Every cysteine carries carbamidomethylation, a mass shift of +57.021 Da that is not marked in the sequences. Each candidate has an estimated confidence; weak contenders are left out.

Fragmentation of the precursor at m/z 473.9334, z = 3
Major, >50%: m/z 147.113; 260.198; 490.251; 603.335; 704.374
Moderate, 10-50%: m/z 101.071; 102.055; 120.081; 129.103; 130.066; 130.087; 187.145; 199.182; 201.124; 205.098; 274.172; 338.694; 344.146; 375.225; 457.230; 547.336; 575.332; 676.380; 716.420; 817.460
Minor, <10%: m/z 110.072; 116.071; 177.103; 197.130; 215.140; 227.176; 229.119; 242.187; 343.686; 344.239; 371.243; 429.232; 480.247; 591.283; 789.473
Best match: TLRGFELIDDIK, probability 99%
PTMs: none; Bonds covered: 9 of 11; Measured neutral mass: 1418.778 Da
Fragment assignments: 147.11 y1 | 260.20 y2 | 375.23 y3 | 490.25 y4 | 603.34 y5 | 716.42 y6 | 215.14 b2 | 371.24 b3 | 575.33 b5 | 704.37 b6 | 817.46 b7 | 129.10 y1-H2O | 130.09 y1-NH3 | 242.19 y2-H2O | 197.13 b2-H2O | 343.69 b6-H2O 2+ | 187.15 a2 | 547.34 a5 | 676.38 a6 | 177.10 int. GF-CO | 199.18 int. LI-CO | 201.12 int. ID-CO | 205.10 int. GF | 227.18 int. LI | 229.12 int. ID | 344.15 int. IDD | 457.23 int. LIDD | 102.06 Imm-E | 120.08 Imm-F

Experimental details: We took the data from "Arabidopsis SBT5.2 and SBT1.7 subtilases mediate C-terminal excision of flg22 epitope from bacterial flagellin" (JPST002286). Experimental condition: organism: Arabidopsis thaliana; strain: Columbia; material: submerged culture medium; genotype: wild type; medium: B5 liquid medium with 1% sucrose; extract: Lys-C/trypsin digest. Proteins were subjected to digestion with trypsin. Which instrument and fragmentation? Q Exactive and HCD.